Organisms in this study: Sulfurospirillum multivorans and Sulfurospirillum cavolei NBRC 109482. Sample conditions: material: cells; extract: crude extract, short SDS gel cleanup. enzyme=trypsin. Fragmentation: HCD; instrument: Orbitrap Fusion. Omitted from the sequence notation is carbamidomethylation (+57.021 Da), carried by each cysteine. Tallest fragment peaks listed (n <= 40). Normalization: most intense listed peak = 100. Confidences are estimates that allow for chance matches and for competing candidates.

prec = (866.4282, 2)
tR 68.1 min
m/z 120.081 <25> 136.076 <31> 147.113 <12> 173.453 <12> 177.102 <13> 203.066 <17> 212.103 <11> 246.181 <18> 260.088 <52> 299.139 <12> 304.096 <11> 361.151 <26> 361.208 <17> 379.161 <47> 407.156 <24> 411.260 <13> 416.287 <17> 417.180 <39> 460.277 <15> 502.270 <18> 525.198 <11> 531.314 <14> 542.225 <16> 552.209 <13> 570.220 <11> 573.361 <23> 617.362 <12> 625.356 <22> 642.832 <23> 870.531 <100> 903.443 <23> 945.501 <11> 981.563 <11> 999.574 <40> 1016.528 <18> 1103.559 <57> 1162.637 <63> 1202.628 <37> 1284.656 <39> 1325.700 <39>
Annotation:
147.113: y1 +K
246.181: y2 +V
361.208: y3 +D
460.277: y4 +V
573.361: y5 +L
870.531: y8 +PTV
999.574: y9 +E
1162.637: y10 +Y
1325.700: y11 +Y
203.066: b2 +SD
260.088: b3 +G
407.156: b4 +F
570.220: b5 +Y
981.563: y9-H2O
552.209: b5-H2O
379.161: a4
542.225: a5
411.260: internal PTVL
625.356: internal PTVLVD
120.081: imm. F
136.076: imm. Y
Top hit: SDGFYYEPTVLVDVK (very high)
Modified residues: none
Precursor mass error: +0.9 ppm
Share of listed intensity explained: 60%
Observed mass: 1730.842 Da